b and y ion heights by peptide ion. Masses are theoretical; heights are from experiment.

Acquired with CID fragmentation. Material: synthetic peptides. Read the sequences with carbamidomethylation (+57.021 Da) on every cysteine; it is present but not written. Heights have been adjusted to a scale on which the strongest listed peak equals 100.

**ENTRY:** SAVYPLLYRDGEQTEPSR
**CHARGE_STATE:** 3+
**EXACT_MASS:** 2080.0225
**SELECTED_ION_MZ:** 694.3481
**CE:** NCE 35
# M/Z	norm. int.	annotation
258.145	6	b3
262.151	1	y2
295.151	1	y5++
359.180	3	y6++
359.204	3	y3
421.208	6	b4
423.701	1	y7++
452.212	1	y8++
488.246	2	y4
509.725	1	y9++
518.261	1	b5
532.300	2	b9++
587.776	4	y10++
589.294	6	y5
618.325	1	b11++
631.345	2	b6
669.308	11	y11++
682.846	5	b12++
717.353	3	y6
725.850	2	y12++
744.429	3	b7
746.875	3	b13++
782.392	4	y13++
797.399	2	b14++
830.918	100	y14++
846.395	1	y7
861.920	5	b15++
903.417	4	y8
907.492	1	b8
910.447	1	b16++
912.450	44	y15++
961.984	32	y16++
997.503	2	y17++
1018.444	1	y9
1063.594	1	b9
1174.545	1	y10
1178.620	1	b10
1364.684	1	b12
1593.791	1	b14

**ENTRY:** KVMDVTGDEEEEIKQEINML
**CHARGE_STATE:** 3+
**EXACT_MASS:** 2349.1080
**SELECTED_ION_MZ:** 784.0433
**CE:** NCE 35
# M/Z	norm. int.	annotation
263.142	3	y2
287.157	1	b5++
337.681	1	b6++
359.211	2	b3
366.191	1	b7++
377.185	3	y3
438.236	2	y7++
474.238	2	b4
488.226	2	b9++
490.269	3	y4
552.747	2	b10++
559.300	1	y9++
573.307	5	b5
617.269	3	b11++
619.312	2	y5
681.790	10	b12++
688.342	3	y11++
731.376	7	b7
738.332	13	b13++
747.371	7	y6
752.864	7	y12++
802.380	4	b14++
810.377	1	y13++
846.403	2	b8
866.409	8	b15++
875.466	7	y7
889.412	5	y15++
930.930	37	b16++
938.946	4	y16++
975.445	2	b9
987.472	61	b17++
988.550	28	y8
996.459	3	y17++
1044.494	100	b18++
1061.980	3	y18++
1104.488	3	b10
1110.014	44	b19++
1117.592	1	y9
1233.530	1	b11
1246.635	1	y10
1362.573	1	b12
1475.657	2	b13
1731.811	1	b15
1973.937	1	b17

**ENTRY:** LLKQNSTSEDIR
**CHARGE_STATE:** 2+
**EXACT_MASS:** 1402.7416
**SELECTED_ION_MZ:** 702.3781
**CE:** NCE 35
# M/Z	norm. int.	annotation
227.175	2	b2
288.203	73	y2
355.270	4	b3
393.229	1	b7++
403.230	5	y3
404.196	1	y7++
483.329	22	b4
501.267	1	b9++
525.247	2	y9++
532.273	4	y4
589.294	100	y10++
597.372	7	b5
615.322	1	b11++
619.305	9	y5
645.836	12	y11++
684.404	36	b6
720.352	10	y6
785.452	2	b7
807.384	19	y7
872.484	2	b8
921.427	45	y8
1001.526	5	b9
1049.486	53	y9
1116.553	92	b10
1177.581	7	y10
1229.637	4	b11

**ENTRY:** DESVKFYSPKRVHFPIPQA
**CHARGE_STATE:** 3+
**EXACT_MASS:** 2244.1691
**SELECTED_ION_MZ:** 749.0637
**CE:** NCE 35
# M/Z	norm. int.	annotation
218.114	1	y2
245.077	4	b2
280.140	1	b5++
315.166	15	y3
332.109	1	b3
405.219	1	y7++
428.250	1	y4
431.177	3	b4
435.206	1	b7++
525.303	2	y5
527.248	1	b9++
559.272	1	b5
591.295	1	b10++
645.378	1	y11++
669.346	2	b11++
672.372	3	y6
688.893	2	y12++
706.341	3	b6
718.880	4	b12++
770.425	2	y13++
787.410	5	b13++
809.430	1	y7
843.959	5	y14++
860.944	14	b14++
869.404	1	b7
908.007	4	y15++
908.499	8	y8
909.470	2	b15++
957.541	7	y16++
966.012	100	b16++
1001.057	3	y17++
1014.539	2	b17++
1053.489	1	b9
1064.600	1	y9
1065.578	1	y18++
1181.584	1	b10
1192.695	1	y10
1289.748	1	y11
1337.685	1	b11
1436.753	1	b12
1573.812	1	b13

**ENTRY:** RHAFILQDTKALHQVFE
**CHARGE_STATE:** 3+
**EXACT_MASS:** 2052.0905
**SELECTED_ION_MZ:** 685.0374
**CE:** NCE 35
# M/Z	norm. int.	annotation
256.640	1	b4++
294.167	2	b2
295.129	15	y2
313.182	3	b5++
330.161	1	y5++
365.204	3	b3
369.724	6	b6++
394.197	2	y3
422.222	1	y7++
433.753	12	b7++
486.269	2	y8++
491.267	11	b8++
512.273	9	b4
522.256	5	y4
536.793	9	y9++
541.791	4	b9++
594.306	3	y10++
605.838	6	b10++
625.357	22	b5
641.357	12	b11++
658.336	4	y11++
659.315	13	y5
697.899	10	b12++
714.878	2	y12++
738.441	15	b6
766.428	51	b13++
771.420	2	y13++
772.399	5	y6
830.458	34	b14++
843.436	6	y7
866.500	8	b7
879.992	100	b15++
880.473	100	y15++
949.002	3	y16++
953.526	15	b16++
971.531	2	y8
981.526	19	b8
1072.579	2	y9
1082.574	3	b9
1187.605	2	y10
1210.669	1	b10
1281.706	1	b11
1315.664	1	y11
1394.790	1	b12
1428.748	1	y12
1541.832	1	y13

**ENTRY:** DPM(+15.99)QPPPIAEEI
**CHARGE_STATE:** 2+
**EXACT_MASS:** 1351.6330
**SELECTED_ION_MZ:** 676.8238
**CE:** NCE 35
# M/Z	norm. int.	annotation
213.087	1	b2
261.145	8	y2
360.122	3	b3
390.187	10	y3
461.224	34	y4
488.181	100	b4
574.308	8	y5
585.234	19	b5
671.361	1	y6
682.286	2	b6
768.414	13	y7
779.339	8	b7
865.467	94	y8
892.423	88	b8
963.460	30	b9
993.525	3	y9
1092.503	24	b10
1140.561	1	y10
1221.546	11	b11